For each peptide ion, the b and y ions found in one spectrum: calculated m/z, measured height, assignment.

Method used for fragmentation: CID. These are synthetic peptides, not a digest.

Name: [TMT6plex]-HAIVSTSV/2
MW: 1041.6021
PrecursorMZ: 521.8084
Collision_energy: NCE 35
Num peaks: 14
205.118 200 y2
306.166 91 y3
325.713 345 b4²⁺
367.229 36 b1
369.229 164 b5²⁺
393.198 164 y4
419.753 164 b6²⁺
438.266 54 b2
463.269 490 b7²⁺
492.266 309 y5
551.350 454 b3
650.419 999 b4
737.451 363 b5
838.498 327 b6

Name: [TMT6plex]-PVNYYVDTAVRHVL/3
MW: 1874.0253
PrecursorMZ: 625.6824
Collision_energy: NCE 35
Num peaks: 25
231.170 33 y2
312.203 11 y5²⁺
347.722 22 y6²⁺
368.229 55 y3
398.245 132 y7²⁺
426.291 55 b2
455.759 88 y8²⁺
505.293 110 y9²⁺
524.330 143 y4
540.334 264 b3
586.825 99 y10²⁺
668.356 22 y11²⁺
694.436 132 y6
703.398 384 b4
725.378 22 y12²⁺
754.409 318 b11²⁺
774.912 44 y13²⁺
795.484 143 y7
822.938 999 b12²⁺
866.461 253 b5
872.473 88 b13²⁺
910.510 285 y8
965.529 55 b6
1009.579 99 y9
1080.556 88 b7

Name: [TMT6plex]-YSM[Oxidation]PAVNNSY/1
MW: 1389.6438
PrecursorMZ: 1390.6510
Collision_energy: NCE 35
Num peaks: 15
393.234 55 b1
480.266 318 b2
497.199 22 y4
596.267 33 y5
627.301 692 b3
667.305 11 y6
724.354 22 b4
764.357 746 y7
795.391 439 b5
894.459 999 b6
911.393 110 y8
998.425 99 y9
1008.502 450 b7
1122.545 604 b8
1209.577 615 b9

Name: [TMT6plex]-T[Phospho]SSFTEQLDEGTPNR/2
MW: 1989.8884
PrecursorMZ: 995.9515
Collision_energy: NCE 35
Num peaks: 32
386.215 120 y3
411.184 80 b1
451.222 20 y8²⁺
487.262 80 y4
498.216 20 b2
515.252 20 y9²⁺
544.284 230 y5
579.773 10 y10²⁺
585.248 20 b3
630.297 30 y11²⁺
673.326 769 y6
703.831 40 y12²⁺
732.317 40 b4
747.347 40 y13²⁺
788.353 180 y7
790.863 50 y14²⁺
833.364 50 b5
901.437 999 y8
962.407 200 b6
1029.496 190 y9
1090.466 120 b7
1158.539 80 y10
1203.550 110 b8
1259.586 170 y11
1318.577 400 b9
1406.655 110 y12
1447.619 120 b10
1493.687 60 y13
1504.641 30 b11
1580.719 260 y14
1605.688 20 b12
1816.784 10 b14

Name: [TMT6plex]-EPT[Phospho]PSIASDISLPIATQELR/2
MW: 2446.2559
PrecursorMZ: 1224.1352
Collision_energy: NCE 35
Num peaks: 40
359.213 130 b1
417.246 20 y3
456.266 60 b2
545.304 20 y4
564.325 20 y10²⁺
620.867 30 y11²⁺
637.280 120 b3
646.352 80 y5
678.380 40 y12²⁺
717.389 90 y6
721.896 30 y13²⁺
734.332 40 b4
757.415 30 y14²⁺
813.957 60 y15²⁺
821.364 60 b5
830.473 100 y7
857.473 30 y16²⁺
905.999 70 y17²⁺
927.526 599 y8
934.448 90 b6
996.506 200 y18²⁺
1005.486 100 b7
1040.610 140 y9
1045.032 90 y19²⁺
1092.518 120 b8
1127.642 290 y10
1207.545 230 b9
1240.726 460 y11
1320.629 90 b10
1355.753 90 y12
1407.661 20 b11
1442.785 110 y13
1513.822 230 y14
1520.745 80 b12
1617.797 30 b13
1626.906 80 y15
1713.938 50 y16
1730.881 50 b14
1810.991 999 y17
1992.005 120 y18

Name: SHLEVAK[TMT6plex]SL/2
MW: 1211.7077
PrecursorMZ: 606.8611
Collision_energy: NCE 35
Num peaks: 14
225.098 270 b2
338.182 240 b3
467.225 230 b4
494.816 20 y7²⁺
497.798 999 b7²⁺
541.314 619 b8²⁺
563.345 180 y8²⁺
566.293 320 b5
576.392 290 y3
637.330 160 b6
647.429 490 y4
746.497 280 y5
875.540 370 y6
988.624 380 y7